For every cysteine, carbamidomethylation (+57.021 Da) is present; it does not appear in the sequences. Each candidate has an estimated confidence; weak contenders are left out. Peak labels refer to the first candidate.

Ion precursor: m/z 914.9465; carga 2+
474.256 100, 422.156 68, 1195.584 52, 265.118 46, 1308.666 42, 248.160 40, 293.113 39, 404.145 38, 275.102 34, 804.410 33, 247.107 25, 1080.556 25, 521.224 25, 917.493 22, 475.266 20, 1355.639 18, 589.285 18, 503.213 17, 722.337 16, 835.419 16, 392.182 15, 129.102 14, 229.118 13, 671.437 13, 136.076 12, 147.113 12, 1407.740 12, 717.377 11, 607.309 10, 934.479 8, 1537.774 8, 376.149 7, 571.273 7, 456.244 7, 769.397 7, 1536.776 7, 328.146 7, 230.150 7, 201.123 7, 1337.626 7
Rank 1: no reliable match

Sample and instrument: Sample conditions: organism: Metallosphaera javensis; material: whole cells; treatment: none (host monoculture). The peptides come from proteins digested with trypsin. Acquisition details: instrument Orbitrap Exploris 480, fragmentation HCD.